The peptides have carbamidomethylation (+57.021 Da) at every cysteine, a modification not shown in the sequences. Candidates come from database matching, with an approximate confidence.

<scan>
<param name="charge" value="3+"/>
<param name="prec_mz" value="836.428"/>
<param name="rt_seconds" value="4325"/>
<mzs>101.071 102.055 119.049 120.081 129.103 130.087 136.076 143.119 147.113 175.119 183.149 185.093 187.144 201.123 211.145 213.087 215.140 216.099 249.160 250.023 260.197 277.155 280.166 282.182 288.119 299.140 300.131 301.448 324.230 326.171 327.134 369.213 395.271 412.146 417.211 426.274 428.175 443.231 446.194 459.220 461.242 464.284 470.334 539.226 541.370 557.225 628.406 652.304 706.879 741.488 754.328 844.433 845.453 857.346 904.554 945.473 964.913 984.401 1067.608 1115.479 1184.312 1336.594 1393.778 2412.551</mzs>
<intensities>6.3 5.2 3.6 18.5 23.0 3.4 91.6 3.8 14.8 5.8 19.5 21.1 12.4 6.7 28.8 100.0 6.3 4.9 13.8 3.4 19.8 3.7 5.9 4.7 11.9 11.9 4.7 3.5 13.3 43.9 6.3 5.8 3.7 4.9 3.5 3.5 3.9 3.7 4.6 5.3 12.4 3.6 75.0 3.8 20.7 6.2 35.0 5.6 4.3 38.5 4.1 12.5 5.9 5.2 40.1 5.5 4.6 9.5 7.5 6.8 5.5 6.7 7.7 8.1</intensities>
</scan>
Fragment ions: 147.113 y1 +K | 260.197 y2 +L | 187.144 y3²⁺ +I | 470.334 y4 +P | 541.370 y5 +A | 628.406 y6 +S | 741.488 y7 +I | 904.554 y8 +Y | 1067.608 y9 +Y | 300.131 b4 | 557.225 b6 +EQ | 129.103 y1-H2O | 130.087 y1-NH3 | 412.146 b5-NH3 | 539.226 b6-H2O | 984.401 b10-H2O | 101.071 a2 | 183.149 internal-IP-CO | 185.093 internal-PD-CO | 201.123 internal-IS | 211.145 internal-IP | 213.087 internal-PD | 215.140 internal-TI | 216.099 internal-QS | 249.160 internal-LY-CO | 277.155 internal-LY | 282.182 internal-API | 299.140 internal-YY-CO | 324.230 internal-PIL | 326.171 internal-IPD | 327.134 internal-YY | 369.213 internal-ISAP | 102.055 immonium E | 136.076 immonium Y
Best candidate: AGGNEQSQETIPDLYYISAPILK, 99%
Modifications: none
Intensity explained: 80%
Source protein: DUF2846 domain-containing protein (FUT82_07675, A0A0B7GV89)
Position in protein: 30-52
Residues whose order the peaks leave open: A1-N4, E5-Q6, S7-L14

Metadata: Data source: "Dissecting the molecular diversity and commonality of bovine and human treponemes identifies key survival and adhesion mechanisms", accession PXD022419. Sample details: material: cell pellet. Proteolysis: trypsin. The data come from Q Exactive.